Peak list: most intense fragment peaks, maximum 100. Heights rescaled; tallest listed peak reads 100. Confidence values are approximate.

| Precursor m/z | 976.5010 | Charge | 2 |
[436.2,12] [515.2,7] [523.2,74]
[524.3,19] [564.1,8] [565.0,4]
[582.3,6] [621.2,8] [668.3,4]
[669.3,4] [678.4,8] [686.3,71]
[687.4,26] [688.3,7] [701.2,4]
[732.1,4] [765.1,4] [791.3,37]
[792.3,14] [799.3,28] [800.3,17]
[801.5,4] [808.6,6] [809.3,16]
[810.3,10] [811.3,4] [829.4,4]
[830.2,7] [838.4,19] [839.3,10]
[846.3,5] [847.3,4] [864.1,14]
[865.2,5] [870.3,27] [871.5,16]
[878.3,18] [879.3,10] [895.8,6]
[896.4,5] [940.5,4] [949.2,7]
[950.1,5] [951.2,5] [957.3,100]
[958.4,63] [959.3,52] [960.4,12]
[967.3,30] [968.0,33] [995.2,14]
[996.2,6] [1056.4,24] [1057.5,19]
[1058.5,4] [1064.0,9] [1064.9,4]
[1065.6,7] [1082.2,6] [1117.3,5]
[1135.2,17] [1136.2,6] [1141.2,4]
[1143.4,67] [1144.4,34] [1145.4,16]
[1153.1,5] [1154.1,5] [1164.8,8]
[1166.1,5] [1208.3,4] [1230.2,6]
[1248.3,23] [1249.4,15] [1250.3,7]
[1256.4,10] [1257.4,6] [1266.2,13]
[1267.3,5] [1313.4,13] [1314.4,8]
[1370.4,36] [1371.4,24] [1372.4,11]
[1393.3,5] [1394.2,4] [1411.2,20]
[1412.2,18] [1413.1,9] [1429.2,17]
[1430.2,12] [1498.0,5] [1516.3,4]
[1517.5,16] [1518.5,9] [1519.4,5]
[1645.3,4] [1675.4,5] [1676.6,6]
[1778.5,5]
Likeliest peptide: YIGTFGGLSVSALYSFNR (prob. 99%)
Monoisotopic mass: 1950.9840 Da | Error: +1.8 ppm | Explained intensity: 64% | Bond coverage: 13 of 17 | Precursor neutral mass: 1950.987 Da
Identified fragments:
y3 436.2
y4 523.2
y4 isotope 524.3
b5-H2O 564.1
b5 582.3
b6-H2O 621.2
y5-NH3 669.3
b7-H2O 678.4
y5 686.3
y5 isotope 687.4
b8-H2O 791.3
b8-H2O isotope 792.3
y6 799.3
y6 isotope 800.3
b8 809.3
b8 isotope 810.3
y16 2+ 838.4
y7 870.3
y7 isotope 871.5
b9-H2O 878.3
b9-H2O isotope 879.3
b9 896.4
y8 957.3
y8 isotope 958.4
prec-H2O 2+ 967.3
b10 995.2
b10 isotope 996.2
y9 1056.4
y9 isotope 1057.5
y10 1143.4
y10 isotope 1144.4
y11 1256.4
y11 isotope 1257.4
y12 1313.4
y12 isotope 1314.4
y13 1370.4
y13 isotope 1371.4
y14 1517.5
y14 isotope 1518.5

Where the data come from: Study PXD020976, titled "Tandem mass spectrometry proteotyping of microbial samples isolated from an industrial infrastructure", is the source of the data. Proteins were digested with trypsin. Data were collected on LTQ Orbitrap. Fragments were measured at unit resolution, so match them within 0.5 m/z.